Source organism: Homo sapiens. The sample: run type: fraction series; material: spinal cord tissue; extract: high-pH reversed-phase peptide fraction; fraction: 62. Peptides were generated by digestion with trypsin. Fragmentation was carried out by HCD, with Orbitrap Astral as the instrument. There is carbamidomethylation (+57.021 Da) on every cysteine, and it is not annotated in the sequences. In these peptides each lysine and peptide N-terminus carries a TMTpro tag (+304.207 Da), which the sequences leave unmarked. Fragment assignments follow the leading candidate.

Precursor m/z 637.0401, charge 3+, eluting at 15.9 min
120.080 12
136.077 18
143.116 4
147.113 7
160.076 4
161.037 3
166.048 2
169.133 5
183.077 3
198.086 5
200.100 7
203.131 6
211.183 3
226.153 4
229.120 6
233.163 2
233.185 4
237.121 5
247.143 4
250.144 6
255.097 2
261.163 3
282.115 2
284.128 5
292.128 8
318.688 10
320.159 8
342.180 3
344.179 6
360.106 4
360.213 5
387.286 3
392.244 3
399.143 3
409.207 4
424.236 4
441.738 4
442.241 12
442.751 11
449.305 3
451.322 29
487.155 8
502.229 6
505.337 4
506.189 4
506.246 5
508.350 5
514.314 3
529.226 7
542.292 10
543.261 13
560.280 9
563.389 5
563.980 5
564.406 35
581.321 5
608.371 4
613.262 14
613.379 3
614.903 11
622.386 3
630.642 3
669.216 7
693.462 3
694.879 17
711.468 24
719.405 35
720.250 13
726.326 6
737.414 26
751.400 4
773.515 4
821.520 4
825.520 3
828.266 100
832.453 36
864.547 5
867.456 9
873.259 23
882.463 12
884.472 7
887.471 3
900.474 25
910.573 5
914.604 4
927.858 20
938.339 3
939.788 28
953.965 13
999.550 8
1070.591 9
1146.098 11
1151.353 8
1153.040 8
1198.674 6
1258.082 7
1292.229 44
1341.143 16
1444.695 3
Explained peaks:
451.322 → y1 +K
564.406 → y2 +L
711.468 → y3 +F
910.573 → y5 +AQ
392.244 → b1 +S
505.337 → b2 +I
737.414 → b4 +MT
900.474 → b5 +Y
999.550 → b6 +V
1070.591 → b7 +A
693.462 → y3-H2O
821.520 → y4-H2O
719.405 → b4-H2O
882.463 → b5-H2O
608.371 → a3
120.080 → imm. F
136.077 → imm. Y
Candidate peptides:
* SIMTYVAQFLK [0.99]
Mods: only the fixed ones | Molecular formula: C77[13C]14H147N15[15N]4O22S | Calculated monoisotopic mass: 1908.1040 Da | Precursor error: -2.9 ppm | Share of listed intensity explained: 27% | Backbone bonds with an ion: 9 of 10 | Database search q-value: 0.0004 | Protein: Nesprin-1 (SYNE1, Q8NF91) | Location: 270-280 | Protein's organism: Homo sapiens